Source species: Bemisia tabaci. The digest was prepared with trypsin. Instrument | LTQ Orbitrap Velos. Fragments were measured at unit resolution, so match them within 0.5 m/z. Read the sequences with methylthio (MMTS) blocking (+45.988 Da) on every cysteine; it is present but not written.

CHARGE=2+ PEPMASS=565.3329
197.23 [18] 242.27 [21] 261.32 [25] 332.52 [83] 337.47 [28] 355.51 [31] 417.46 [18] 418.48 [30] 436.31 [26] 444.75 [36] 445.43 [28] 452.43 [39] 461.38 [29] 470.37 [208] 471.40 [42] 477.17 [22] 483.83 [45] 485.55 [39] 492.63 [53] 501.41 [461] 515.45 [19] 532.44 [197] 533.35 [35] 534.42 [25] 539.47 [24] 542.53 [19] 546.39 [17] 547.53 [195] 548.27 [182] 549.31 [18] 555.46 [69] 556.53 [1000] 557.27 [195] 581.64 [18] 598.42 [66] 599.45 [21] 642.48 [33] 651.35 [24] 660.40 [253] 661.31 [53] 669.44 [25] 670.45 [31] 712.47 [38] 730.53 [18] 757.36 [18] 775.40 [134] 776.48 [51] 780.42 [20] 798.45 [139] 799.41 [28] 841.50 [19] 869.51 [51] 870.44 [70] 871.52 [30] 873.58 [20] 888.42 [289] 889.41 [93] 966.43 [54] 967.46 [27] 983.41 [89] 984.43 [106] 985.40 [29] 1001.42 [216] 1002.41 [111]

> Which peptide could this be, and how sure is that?
#1 KLLDKAEANK	0.99

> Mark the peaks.
b2 242.27 | y2 261.32 | y8++ 444.75 | b4-H2O 452.43 | y4 461.38 | b4 470.37 | b4 isotope 471.40 | y9++ 501.41 | y5 532.44 | y5 isotope 533.35 | parent-H2O++ 556.53 | parent-NH3++ 557.27 | b5 598.42 | b5 isotope 599.45 | y6-H2O 642.48 | b6-H2O 651.35 | y6 660.40 | y6 isotope 661.31 | b6 669.44 | y7 775.40 | y7 isotope 776.48 | b7 798.45 | b7 isotope 799.41 | b8 869.51 | y8-H2O 870.44 | y8 888.42 | y8 isotope 889.41 | b9-NH3 966.43 | b9-NH3 isotope 967.46 | b9 983.41 | y9-NH3 984.43 | y9-NH3 isotope 985.40 | y9 1001.42 | y9 isotope 1002.41

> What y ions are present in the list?
y2, y4, y5, y6, y7, y8 and y9.